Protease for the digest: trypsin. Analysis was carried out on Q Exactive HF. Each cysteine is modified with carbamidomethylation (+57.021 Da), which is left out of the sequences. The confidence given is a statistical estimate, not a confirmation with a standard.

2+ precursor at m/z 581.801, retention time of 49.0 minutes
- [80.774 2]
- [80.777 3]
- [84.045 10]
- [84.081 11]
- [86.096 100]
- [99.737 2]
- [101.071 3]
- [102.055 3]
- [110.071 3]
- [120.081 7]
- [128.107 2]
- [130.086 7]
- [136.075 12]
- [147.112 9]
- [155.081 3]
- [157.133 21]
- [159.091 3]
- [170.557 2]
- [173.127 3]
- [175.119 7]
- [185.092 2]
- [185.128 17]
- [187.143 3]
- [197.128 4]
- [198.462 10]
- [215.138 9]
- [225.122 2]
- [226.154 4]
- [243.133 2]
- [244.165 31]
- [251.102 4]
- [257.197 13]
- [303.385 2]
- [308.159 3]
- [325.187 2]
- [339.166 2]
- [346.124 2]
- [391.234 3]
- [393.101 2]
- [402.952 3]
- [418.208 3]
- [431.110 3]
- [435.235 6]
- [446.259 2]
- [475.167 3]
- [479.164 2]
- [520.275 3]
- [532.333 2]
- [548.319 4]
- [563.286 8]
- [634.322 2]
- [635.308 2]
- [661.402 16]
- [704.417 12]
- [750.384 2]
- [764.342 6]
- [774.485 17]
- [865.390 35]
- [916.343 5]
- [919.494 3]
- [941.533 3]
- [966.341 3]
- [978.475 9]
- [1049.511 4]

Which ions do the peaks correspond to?
| m/z | ion |
|---|---|
| 84.045 | imm E-H2O |
| 84.081 | imm K-NH3 |
| 86.096 | imm L/I |
| 102.055 | imm E |
| 120.081 | imm F |
| 130.086 | y1-NH3 |
| 147.112 | y1 |
| 157.133 | a2 |
| 185.128 | b2 |
| 187.143 | IT-CO internal |
| 197.128 | IT-H2O internal |
| 215.138 | IT internal |
| 226.154 | y2-H2O |
| 244.165 | y2 |
| 346.124 | TED internal |
| 391.234 | y3 |
| 475.167 | TEDE internal |
| 520.275 | y4 |
| 764.342 | y6 |
| 865.390 | y7 |
| 978.475 | y8 |
| 1049.511 | y9 |

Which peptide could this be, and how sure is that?
LAITEDEFPK
Estimated confidence: high
Likely interfering peptide: TGTQIILPYR/2 at m/z 581.33, with y1 175.119, y3 435.235, y4 548.319, y5 661.402, y6 774.485